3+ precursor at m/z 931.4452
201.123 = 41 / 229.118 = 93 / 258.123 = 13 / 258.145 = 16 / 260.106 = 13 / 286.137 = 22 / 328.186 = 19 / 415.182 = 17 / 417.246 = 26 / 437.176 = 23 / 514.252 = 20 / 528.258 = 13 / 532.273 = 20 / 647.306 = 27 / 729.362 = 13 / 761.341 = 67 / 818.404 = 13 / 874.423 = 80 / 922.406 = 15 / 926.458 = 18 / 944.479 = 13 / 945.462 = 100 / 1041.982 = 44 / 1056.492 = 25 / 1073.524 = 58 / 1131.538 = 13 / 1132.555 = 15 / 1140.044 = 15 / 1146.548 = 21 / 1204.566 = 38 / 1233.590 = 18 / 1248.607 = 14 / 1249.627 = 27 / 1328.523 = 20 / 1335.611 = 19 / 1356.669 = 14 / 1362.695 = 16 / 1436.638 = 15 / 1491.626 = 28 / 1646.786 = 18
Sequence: VEVGEPVPHSDPITMMQALNDDLER - secure
Molecular formula: C118H190N32O42S2
Theoretical neutral mass: 2791.3157 Da
Species: Paracoccus denitrificans
Stretches of unproven order: V1-E2, G4-E5, P6-V7, P8-H9, S10-D11, P12-I13, L23-R25
Peaks accounted for: 201.12 a2; 229.12 b2; 258.12 y4-NH3++; 260.11 int(MQ); 286.14 int(EVG); 328.19 b3; 415.18 int(EVGE); 417.25 y3; 437.18 int(PHSD); 514.25 b5; 528.26 y9-H2O++; 532.27 y4; 647.31 y5; 729.36 b14++; 761.34 y6; 874.42 y7; 926.46 b9-H2O; 944.48 b9; 945.46 y8; 1041.98 y18++; 1056.49 y9-NH3; 1073.52 y9; 1131.54 y20-NH3++; 1140.04 y20++; 1146.55 b11; 1204.57 y10; 1335.61 y11; 1356.67 b13; 1436.64 y12; 1646.79 y14

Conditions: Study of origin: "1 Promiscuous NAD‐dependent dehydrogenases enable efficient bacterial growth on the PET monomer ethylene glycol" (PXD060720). Sample organism: Paracoccus denitrificans SD1. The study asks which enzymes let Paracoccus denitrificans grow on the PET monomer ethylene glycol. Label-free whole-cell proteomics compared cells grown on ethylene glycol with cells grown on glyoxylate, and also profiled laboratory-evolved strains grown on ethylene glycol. The sample: material: cells. Cleaved with trypsin. Peptides were fragmented with HCD and the spectra were recorded on Orbitrap Exploris 480.